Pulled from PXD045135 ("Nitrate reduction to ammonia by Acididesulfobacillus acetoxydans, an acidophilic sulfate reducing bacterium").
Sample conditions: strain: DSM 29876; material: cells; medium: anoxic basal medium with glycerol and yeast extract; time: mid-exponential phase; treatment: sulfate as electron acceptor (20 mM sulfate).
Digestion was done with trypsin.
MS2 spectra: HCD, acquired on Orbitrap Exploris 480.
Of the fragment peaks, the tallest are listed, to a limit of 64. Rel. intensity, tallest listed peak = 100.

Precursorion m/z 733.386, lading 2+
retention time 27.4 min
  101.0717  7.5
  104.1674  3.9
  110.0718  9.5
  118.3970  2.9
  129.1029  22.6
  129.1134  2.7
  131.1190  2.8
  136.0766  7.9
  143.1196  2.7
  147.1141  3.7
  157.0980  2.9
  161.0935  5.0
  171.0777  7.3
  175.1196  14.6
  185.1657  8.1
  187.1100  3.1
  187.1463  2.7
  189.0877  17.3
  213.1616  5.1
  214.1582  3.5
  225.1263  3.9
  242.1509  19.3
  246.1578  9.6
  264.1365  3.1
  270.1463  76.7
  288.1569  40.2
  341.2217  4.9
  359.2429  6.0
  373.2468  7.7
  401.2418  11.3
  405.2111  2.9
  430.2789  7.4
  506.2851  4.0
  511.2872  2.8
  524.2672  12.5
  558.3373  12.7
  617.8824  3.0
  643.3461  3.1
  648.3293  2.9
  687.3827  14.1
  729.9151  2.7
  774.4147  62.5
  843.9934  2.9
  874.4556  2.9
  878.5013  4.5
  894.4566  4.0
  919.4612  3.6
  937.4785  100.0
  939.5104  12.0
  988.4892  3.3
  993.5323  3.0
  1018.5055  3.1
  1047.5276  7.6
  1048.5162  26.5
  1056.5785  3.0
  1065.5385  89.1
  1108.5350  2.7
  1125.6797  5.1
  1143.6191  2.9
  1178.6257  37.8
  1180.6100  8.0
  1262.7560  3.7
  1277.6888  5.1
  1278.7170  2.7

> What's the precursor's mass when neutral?
Applying (m/z − 1.00728) × 2 yields 1464.757 Da.

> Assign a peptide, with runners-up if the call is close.
TSVIQYSEQALAR (99%)

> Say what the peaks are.
y1 175.1196, y2 246.1578, y3 359.2429, y4 430.2789, y5 558.3373, y6 687.3827, y7 774.4147, y8 937.4785, y9 1065.5385, y10 1178.6257, y11 1277.6888, b2 189.0877, b3 288.1569, b4 401.2418, y8-H2O 919.4612, y9-H2O 1047.5276, y9-NH3 1048.5162, y9-H2O²⁺ 524.2672, b2-H2O 171.0777, b3-H2O 270.1463, b5-H2O 511.2872, a2 161.0935, a4 373.2468, internal VI-CO 185.1657, internal SV 187.1100, internal VI 213.1616, internal IQ-CO 214.1582, internal IQ 242.1509, internal VIQ 341.2217, imm(Q) 101.0717, imm(R) 129.1134, imm(Y) 136.0766